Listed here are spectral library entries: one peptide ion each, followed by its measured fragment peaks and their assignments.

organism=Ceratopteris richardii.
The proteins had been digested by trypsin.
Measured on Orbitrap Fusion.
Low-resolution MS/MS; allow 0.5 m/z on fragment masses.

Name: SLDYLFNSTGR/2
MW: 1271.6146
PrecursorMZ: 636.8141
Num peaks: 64
316.13 51
360.26 56
420.12 68 y4
479.26 67
522.55 68
523.39 95
530.92 999
534.24 120 y5
535.47 52
536.61 51
539.02 57
543.62 186
544.40 307
563.81 95
565.10 56
574.38 57 b5-H2O
579.42 215
592.26 174 b5
593.22 70 b5 isotope
596.77 258
598.92 132
600.30 174
601.25 149
606.39 60
607.42 71
612.51 51
614.27 109
615.13 75
616.35 65
618.48 158
619.24 190
619.88 93
623.18 59
624.31 127
625.21 138
626.36 100
627.52 557 p-H2O++
628.31 214
654.37 161
655.46 99
681.33 284 y6
682.22 105 y6 isotope
719.67 54
724.83 52
739.31 78 b6
748.28 62
750.37 101
758.40 90
770.60 359
776.30 53 y7-H2O
794.33 143 y7
795.43 56 y7 isotope
849.60 95
882.42 70
957.46 54 y8
960.56 63
988.47 51
1060.49 209
1061.54 84
1072.51 118 y9
1073.49 66 y9 isotope
1086.60 71
1157.56 128
1158.72 80
Probability correct: 99%

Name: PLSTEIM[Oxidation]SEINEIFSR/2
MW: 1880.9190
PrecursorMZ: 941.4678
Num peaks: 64
409.26 344 y3
522.27 397 y4
528.29 316 b5
641.45 829 b6
651.37 193 y5
690.88 221
707.28 201
715.29 207
765.36 535 y6
766.41 364
772.35 165
812.47 264
827.98 182
841.49 595
842.43 401
848.17 274
878.45 476 y7
879.51 175 y7 isotope
893.75 214
900.73 286
901.46 160
909.71 994
910.50 403
923.59 652
924.55 309
928.41 192
932.62 571 p-H2O++
983.24 257
1004.43 211 b9
1007.49 335 y8
1008.50 254 y8 isotope
1055.61 277
1094.50 825 y9
1095.47 644 y9 isotope
1096.54 191
1117.51 210 b10
1118.54 229
1177.57 348
1178.53 203
1198.11 162
1214.13 203
1241.56 999 y10
1242.63 782 y10 isotope
1243.73 173
1281.69 552
1282.72 384
1290.71 189
1307.69 425
1308.56 166
1354.64 611 y11
1355.65 585 y11 isotope
1356.73 191
1360.63 260 b12
1413.68 175
1473.72 258 b13
1474.67 303
1483.66 196 y12
1484.75 177 y12 isotope
1542.68 370
1543.61 302
1544.69 160
1585.72 190
1671.80 277 y14
1672.81 203 y14 isotope
Probability correct: 99%

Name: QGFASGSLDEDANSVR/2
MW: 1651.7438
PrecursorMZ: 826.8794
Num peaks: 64
333.31 66 b3
456.33 61
492.25 69
546.32 116 y5
548.48 53
599.30 86
617.17 68 b7-H2O
620.05 59
660.65 65
661.29 55 y6
663.41 67
713.48 69
725.56 57
727.82 98
738.83 104
747.34 55
749.41 62
751.81 59
754.10 59
755.48 126
757.46 73
761.70 101
782.32 63
790.70 179
791.68 220
794.31 60
795.64 150
797.84 56
800.07 110
801.02 155
803.28 83
805.75 106
809.57 479
810.34 167
816.70 53
817.99 999 p-H2O++
818.95 434
848.90 74
867.19 100
898.43 63
900.15 55
905.40 259 y8
906.20 85
910.47 151
927.50 110
933.88 55
1020.43 53
1035.67 70
1038.55 156
1078.44 56
1090.16 94
1095.25 57
1108.31 69
1109.60 78
1110.60 65
1161.51 69 b12-NH3
1162.45 203 y11
1163.51 88 y11 isotope
1173.87 56
1238.60 90
1249.50 102 y12
1321.62 92
1367.38 70
1480.84 93
Probability correct: 99%